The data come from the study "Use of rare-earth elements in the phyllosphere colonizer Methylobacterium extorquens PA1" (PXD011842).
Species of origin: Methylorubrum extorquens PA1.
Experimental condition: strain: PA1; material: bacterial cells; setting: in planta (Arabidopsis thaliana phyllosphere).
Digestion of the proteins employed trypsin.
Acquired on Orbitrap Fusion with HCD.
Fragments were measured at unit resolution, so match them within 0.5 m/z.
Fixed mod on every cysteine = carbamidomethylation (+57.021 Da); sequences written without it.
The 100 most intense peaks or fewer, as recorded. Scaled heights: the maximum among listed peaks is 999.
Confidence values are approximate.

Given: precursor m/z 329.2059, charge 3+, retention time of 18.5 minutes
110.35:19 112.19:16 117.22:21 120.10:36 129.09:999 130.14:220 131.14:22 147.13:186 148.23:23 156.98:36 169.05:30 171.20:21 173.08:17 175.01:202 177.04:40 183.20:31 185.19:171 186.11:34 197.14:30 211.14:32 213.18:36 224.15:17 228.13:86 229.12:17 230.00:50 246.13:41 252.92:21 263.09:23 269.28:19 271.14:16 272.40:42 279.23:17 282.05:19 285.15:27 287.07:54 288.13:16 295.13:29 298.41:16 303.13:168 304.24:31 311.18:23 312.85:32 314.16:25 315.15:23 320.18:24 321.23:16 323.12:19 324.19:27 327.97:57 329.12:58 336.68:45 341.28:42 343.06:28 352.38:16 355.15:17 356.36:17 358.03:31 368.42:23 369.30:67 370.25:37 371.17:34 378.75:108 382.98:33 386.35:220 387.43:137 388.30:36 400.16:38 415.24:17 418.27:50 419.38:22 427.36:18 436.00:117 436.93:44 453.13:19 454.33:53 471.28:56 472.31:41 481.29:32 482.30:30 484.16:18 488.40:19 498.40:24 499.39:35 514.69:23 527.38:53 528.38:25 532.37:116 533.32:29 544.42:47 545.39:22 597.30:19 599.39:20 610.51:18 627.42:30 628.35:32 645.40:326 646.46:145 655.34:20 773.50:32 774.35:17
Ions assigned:
y1-H2O: 129.09
y1: 147.13
a2: 185.19
b2: 213.18
b4^2 or y2-H2O: 228.13
y2: 246.13
y3: 303.13
b3: 341.28
y4: 418.27
b4: 454.33
y5: 532.37
y5 M+1: 533.32
y6: 645.40
y6 M+1: 646.46
y7: 773.50
y7 M+1: 774.35
Match: IVKLNDGVK
Match probability: 99%
Modified residues: none
Chemical formula: C44H80N12O13
Calculated monoisotopic mass: 984.5968 Da
Share of listed intensity explained: 44%
Cleavages seen: 7 of 8
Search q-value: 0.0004
Measured neutral mass: 984.596 Da
Residues the ladder does not order: I1-V2